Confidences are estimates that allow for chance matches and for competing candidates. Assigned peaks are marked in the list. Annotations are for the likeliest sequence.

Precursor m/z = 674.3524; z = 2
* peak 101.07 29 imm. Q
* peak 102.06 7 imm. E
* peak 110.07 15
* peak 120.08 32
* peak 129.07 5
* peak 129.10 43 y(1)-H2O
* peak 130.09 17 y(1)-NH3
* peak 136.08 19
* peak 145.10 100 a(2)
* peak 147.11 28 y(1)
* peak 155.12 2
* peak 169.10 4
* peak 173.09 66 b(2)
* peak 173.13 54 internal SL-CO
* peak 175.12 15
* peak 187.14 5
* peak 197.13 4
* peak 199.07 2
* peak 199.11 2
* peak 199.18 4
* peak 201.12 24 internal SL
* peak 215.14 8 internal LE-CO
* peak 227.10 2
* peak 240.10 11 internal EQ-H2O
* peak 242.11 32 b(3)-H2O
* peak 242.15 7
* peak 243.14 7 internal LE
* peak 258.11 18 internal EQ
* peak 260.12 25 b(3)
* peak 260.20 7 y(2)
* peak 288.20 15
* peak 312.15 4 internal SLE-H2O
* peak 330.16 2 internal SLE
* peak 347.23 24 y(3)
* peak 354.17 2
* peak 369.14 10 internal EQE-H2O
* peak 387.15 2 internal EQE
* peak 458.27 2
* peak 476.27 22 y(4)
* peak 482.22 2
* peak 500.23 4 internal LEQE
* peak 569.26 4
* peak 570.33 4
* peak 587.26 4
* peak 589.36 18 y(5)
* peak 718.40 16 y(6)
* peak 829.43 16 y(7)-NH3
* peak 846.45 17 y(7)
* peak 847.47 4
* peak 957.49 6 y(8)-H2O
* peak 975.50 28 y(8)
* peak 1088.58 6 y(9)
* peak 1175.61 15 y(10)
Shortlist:
* TASLEQEIESLK (0.99)
Modified residues: none
Theoretical neutral mass: 1346.6929 Da
Error: -2.0 ppm
Intensity explained: 81%
Cleavages seen: 10 of 11
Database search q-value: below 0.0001
Precursor neutral mass: 1346.690 Da
Residues whose order the peaks leave open: T1-A2

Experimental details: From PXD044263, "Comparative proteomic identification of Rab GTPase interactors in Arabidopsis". Taxonomy: Arabidopsis thaliana. Experimental condition: strain: Col-0; material: roots; treatment: naphthyl acetic acid; dose: 5 µM; time: 3 days after treatment (17 days growth); medium: 0.3x Murashige and Skoog, 1% sucrose, liquid; extract: anti-GFP co-immunoprecipitation of crosslinked microsomes. The enzyme used for digestion was trypsin. For these measurements the instrument was Q Exactive.